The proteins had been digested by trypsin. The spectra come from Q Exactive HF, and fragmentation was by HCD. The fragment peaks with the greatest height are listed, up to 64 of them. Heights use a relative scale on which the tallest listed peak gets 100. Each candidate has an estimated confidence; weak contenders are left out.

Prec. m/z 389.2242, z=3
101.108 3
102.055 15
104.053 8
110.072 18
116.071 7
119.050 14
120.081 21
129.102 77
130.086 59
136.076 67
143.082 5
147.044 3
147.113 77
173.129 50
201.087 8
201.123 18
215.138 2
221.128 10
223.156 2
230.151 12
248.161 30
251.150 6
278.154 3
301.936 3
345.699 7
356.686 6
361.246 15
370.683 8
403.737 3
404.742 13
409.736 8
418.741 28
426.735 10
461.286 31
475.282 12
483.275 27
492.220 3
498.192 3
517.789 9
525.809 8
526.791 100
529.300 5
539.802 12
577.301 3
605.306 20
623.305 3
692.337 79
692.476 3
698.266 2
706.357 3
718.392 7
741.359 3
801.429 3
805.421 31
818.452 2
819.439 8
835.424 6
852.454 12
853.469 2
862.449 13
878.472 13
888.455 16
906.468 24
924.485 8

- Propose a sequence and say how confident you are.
  ISLYRGDITK
Match probability: 99%

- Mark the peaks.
  526.791 [y9^2+]; 147.113 [y1]; 129.102 [y1-H2O]; 136.076 [imm Y]; 130.086 [y1-NH3]; 173.129 [a2]; 805.421 [b7]; 248.161 [y2]; 483.275 [y8^2+]; 201.123 [b2]; 361.246 [y3]; 852.454 [y7]; 230.151 [y2-H2O]; 426.735 [y7^2+]; 517.789 [y9-H2O^2+]; 345.699 [b6^2+]; 116.071 [y2-NH3^2+]; 835.424 [y7-NH3]; 492.220 [int YRGD]; 101.108 [imm K]; 215.138 [int IT]